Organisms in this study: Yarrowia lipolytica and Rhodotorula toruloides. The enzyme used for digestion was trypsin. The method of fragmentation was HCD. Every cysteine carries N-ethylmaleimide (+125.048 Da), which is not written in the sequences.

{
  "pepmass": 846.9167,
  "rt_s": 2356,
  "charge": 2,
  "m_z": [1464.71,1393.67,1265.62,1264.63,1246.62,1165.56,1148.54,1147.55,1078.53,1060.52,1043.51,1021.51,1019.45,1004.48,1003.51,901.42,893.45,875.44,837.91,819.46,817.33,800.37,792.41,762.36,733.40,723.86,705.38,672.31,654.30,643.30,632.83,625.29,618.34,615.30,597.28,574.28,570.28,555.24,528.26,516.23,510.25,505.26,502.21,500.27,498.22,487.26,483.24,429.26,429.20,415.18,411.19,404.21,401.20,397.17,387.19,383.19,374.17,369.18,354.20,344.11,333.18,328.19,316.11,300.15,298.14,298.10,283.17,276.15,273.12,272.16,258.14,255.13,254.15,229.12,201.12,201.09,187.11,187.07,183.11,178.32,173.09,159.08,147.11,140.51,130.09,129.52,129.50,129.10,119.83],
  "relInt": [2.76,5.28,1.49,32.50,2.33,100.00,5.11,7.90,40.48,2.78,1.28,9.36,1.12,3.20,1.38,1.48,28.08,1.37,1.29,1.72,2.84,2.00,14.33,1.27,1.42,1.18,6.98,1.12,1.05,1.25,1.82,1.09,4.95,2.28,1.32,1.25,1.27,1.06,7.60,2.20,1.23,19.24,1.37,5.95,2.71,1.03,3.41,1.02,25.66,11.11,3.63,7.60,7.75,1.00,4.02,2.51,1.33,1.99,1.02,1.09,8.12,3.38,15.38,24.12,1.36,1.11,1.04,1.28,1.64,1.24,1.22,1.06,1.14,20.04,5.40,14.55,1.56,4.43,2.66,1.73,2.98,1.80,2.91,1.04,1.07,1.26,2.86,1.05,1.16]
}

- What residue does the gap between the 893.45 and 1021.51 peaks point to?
  Gap of 128.06 observed, consistent with residue mass 128.06 for glutamine (Q).

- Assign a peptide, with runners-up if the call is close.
  LDAEVSGQTSSITAGEK [almost certain]

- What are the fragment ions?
  1165.56 [y12]; 1078.53 [y11]; 1264.63 [y13]; 893.45 [y9]; 429.20 [b4]; 300.15 [b3]; 229.12 [b2]; 505.26 [y5]; 316.11 [internal DAE]; 201.09 [internal AE]; 792.41 [y8]; 415.18 [internal DAEV]; 1021.51 [y10]; 333.18 [y3]; 1147.55 [y12-H2O]; 401.20 [a4]; 404.21 [y4]; 528.26 [b5]; 705.38 [y7]; 500.27 [a5]; 201.12 [a2]; 1393.67 [y14]; 1148.54 [y12-NH3]; 618.34 [y6]; 187.07 [internal DA]; 387.19 [y4-NH3]; 411.19 [b4-H2O]; 1004.48 [y10-NH3]; 173.09 [internal TA]; 147.11 [y1]; 1060.52 [y11-H2O]; 1464.71 [y15]; 1246.62 [y13-H2O]; 615.30 [b6]; 800.37 [b8]; 632.83 [y13++]; 159.08 [internal DA-CO]; 273.12 [internal SGQ]; 187.11 [internal VS]; 901.42 [b9]; 1003.51 [y10-H2O]; 875.44 [y9-H2O]; 374.17 [internal SGQT]; 597.28 [b6-H2O]; 837.91 [precursor-H2O++]; 276.15 [y2]; 574.28 [y12-H2O++]; 272.16 [a3]; 510.25 [b5-H2O]; 258.14 [y2-H2O]; 723.86 [y15-H2O++]; 672.31 [b7]; 298.10 [internal DAE-H2O]; 130.09 [y1-NH3]; 129.10 [y1-H2O]; 654.30 [b7-H2O]

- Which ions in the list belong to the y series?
  y1, y2, y3, y4, y5, y6, y7, y8, y9, y10, y11, y12, y13, y14 and y15.